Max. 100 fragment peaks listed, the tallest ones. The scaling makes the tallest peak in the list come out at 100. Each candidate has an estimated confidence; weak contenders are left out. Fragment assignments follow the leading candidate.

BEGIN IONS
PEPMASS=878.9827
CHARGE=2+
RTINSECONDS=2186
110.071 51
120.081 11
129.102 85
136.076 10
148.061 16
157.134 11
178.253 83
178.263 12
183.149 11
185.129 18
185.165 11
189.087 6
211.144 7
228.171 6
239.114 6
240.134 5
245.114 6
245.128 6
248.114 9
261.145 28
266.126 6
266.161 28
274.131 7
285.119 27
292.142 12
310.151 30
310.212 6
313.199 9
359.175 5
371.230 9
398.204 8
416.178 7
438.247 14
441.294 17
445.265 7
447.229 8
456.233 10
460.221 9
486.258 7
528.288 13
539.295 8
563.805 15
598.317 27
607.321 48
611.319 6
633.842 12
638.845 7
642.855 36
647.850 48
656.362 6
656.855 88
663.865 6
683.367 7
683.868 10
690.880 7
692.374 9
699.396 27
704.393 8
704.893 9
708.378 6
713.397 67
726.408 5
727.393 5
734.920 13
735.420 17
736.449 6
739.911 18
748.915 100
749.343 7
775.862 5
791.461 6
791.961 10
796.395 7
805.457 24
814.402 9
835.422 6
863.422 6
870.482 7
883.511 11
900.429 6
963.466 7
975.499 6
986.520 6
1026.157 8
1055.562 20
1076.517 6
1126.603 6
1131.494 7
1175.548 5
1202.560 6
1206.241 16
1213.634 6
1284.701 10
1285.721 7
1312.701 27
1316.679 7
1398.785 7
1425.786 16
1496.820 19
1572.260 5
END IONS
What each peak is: y1 148.061 | y2 261.145 | y4 445.265 | y13 1316.679 | b3 313.199 | b4 441.294 | b7 736.449 | b8 883.511 | b10 1055.562 | b10(2+) 528.288 | b11 1126.603 | b11(2+) 563.805 | b12 1213.634 | b12(2+) 607.321 | b13 1312.701 | b13(2+) 656.855 | b14 1425.786 | b14(2+) 713.397 | b15 1496.820 | b15(2+) 748.915 | b16(2+) 805.457 | b12-H2O(2+) 598.317 | b13-H2O(2+) 647.850 | b14-H2O(2+) 704.393 | b15-H2O(2+) 739.911 | a2 129.102 | a13 1284.701 | int(IA-CO) 157.134 | int(IA) 185.129 | int(ASVI) 371.230 | imm. F 120.081 | b14-H2O(2+) iso1 704.893
Suggested sequence: VGRKPPTFGDASVIALE
Certainty: firm
Mods: none | Formula: C79H129N21O24 | Monoisotopic mass: 1755.9519 Da | Precursor error: -0.6 ppm | Intensity explained: 52% | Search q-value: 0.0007 | Protein: ATP synthase F(1) complex subunit gamma, mitochondrial (ATP5F1C, P36542) | Order taken from the database: V1-R3, P5-T7, G9-D10

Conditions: Organism: Homo sapiens. Sample conditions: material: cell lysate affinity pull-down; extract: anti-HA pull-down. The protein sample was treated with Glu-C for digestion. Measured on Orbitrap Fusion Lumos (HCD).